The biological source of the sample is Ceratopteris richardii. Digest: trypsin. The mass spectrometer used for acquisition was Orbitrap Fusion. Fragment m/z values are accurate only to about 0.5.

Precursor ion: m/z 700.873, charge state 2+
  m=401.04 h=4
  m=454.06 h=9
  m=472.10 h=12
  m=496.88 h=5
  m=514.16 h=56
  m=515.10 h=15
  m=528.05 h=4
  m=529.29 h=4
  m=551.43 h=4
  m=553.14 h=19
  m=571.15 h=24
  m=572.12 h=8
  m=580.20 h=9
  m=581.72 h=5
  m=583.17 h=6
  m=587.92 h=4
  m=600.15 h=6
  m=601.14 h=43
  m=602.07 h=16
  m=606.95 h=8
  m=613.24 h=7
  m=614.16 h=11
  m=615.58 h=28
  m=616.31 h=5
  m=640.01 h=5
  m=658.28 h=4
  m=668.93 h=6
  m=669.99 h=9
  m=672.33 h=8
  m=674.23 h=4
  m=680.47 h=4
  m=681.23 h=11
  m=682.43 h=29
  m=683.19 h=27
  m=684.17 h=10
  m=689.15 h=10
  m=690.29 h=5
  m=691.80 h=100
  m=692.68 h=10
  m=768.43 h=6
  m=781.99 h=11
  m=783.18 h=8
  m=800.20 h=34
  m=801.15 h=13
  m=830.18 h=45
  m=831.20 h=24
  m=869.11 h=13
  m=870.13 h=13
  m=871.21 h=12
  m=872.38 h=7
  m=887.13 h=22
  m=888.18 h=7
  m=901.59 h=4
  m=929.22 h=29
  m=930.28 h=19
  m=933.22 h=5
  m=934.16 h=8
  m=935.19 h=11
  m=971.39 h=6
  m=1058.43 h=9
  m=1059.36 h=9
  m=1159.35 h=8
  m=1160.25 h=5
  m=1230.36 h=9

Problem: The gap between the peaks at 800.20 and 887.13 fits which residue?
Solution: That is a gap of 86.93, so it matches serine (S) (residue mass 87.03).

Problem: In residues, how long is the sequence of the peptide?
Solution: Number of residues: 13.

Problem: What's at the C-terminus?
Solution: R, that is, arginine.

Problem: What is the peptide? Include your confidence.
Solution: AVATEVQTSPLER
How sure: confident

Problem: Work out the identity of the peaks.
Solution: b5-H2O+ (454.06), b5+ (472.10), y4+ (514.16), y4+ 13C (515.10), b6-H2O+ (553.14), b6+ (571.15), b6+ 13C (572.12), y10++ (580.20), y5-H2O+ (583.17), y5+ (601.14), y5+ 13C (602.07), y11++ (615.58), b7-H2O+ (681.23), precursor-H2O++ (691.80), b8+ (800.20), b8+ 13C (801.15), y7+ (830.18), y7+ 13C (831.20), b9+ (887.13), b9+ 13C (888.18), y8+ (929.22), y8+ 13C (930.28), y9+ (1058.43), y10+ (1159.35), y10+ 13C (1160.25), y11+ (1230.36)